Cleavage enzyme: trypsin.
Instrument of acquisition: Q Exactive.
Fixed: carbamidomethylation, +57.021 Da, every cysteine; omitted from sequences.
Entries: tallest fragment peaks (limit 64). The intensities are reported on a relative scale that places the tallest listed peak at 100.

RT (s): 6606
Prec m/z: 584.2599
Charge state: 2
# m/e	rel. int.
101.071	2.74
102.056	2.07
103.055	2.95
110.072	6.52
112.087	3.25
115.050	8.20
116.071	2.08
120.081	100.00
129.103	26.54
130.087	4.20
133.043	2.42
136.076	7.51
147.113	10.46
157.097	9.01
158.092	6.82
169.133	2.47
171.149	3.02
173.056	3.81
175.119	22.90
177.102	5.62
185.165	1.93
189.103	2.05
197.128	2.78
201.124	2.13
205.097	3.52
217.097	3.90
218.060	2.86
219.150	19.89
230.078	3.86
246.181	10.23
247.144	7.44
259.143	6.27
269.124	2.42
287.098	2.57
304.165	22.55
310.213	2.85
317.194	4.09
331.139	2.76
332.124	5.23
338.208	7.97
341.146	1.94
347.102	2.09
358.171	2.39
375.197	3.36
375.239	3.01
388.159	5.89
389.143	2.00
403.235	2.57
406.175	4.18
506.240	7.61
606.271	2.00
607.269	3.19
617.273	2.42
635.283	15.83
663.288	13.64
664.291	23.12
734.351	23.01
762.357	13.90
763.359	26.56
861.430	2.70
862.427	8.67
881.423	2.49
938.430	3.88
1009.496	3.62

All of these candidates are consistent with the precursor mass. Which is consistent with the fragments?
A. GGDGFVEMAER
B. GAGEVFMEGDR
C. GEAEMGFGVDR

A, which is GGDGFVEMAER.

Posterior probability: 99%
Assignments:
y1	175.12
y2	304.17
y3	375.20
y4	506.24
y5	635.28
y6	734.35
y7	881.42
b2	115.05
b3	230.08
b4	287.10
y1-NH3	158.09
y3-NH3	358.17
y5-H2O	617.27
internal GD	173.06
internal GF-CO	177.10
internal GF	205.10
internal FV-CO	219.15
internal FV	247.14
immonium E	102.06
immonium R-NH3	112.09
immonium F	120.08
Looks chimeric with: GVFVVGCEAAR (2+, m/z 582.80): b2 157.10, y3 317.19, b4 403.24, y5 606.27, y6 663.29, y7 762.36, y8 861.43